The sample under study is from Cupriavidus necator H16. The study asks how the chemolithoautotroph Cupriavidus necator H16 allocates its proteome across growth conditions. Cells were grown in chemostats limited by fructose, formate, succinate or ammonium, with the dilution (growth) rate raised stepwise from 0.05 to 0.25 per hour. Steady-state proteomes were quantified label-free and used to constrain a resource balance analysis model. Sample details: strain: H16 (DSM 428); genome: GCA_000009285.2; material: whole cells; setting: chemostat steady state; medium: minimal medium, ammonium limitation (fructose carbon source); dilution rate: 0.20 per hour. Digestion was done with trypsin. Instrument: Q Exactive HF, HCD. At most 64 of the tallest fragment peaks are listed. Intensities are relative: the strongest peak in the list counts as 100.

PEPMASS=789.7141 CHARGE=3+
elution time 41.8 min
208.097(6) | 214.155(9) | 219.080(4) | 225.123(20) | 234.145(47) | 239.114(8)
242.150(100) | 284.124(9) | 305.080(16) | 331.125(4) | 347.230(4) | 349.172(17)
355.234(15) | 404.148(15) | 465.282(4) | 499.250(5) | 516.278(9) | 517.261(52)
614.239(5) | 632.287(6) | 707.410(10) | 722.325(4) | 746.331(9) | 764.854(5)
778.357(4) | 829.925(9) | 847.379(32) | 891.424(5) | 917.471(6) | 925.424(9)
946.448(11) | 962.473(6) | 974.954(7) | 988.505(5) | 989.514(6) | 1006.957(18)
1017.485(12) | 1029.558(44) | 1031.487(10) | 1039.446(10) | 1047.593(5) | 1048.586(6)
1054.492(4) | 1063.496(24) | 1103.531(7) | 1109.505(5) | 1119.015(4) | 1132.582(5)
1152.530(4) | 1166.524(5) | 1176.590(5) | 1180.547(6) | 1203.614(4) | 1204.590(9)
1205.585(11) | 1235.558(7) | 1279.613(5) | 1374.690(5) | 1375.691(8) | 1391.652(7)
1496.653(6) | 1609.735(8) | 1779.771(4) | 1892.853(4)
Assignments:
y2+ +SK	234.145
y3+ +N[Deamidated]	349.172
y5+ +PA	517.261
y6+ +D	632.287
y7+ +N	746.331
y8+ +T	847.379
y9+ +V	946.448
y10+ +A	1017.485
y12+ +AM[Oxidation]	1235.558
y14+ +GV	1391.652
y15++ +H	764.854
y18++ +SFS	925.424
y19++ +Y	1006.957
y20++ +I	1063.496
b2+ +IQ	242.150
b3+ +I	355.234
b10+	1132.582
b11+ +A	1203.614
y5-H2O+	499.250
y19-CH4SO++	974.954
y20-H2O++	1054.492
y21-NH3++	1119.015
b2-NH3+	225.123
a2+	214.155
internal AM[Oxidation]	219.080
internal DPA	284.124
internal TND	331.125
Candidate: IQIYSFSHGVAM[Oxidation]AVTNDPAN[Deamidated]SK
Match confidence: 0.99
Not ruled out: nothing close
Modified residues: oxidation on M12 and deamidation on N20
Calculated mass: 2366.1213 Da
Precursor mass error: -0.3 ppm
Cleavages seen: 15 of 21
Protein's organism: Cupriavidus necator
Observed mass: 2366.120 Da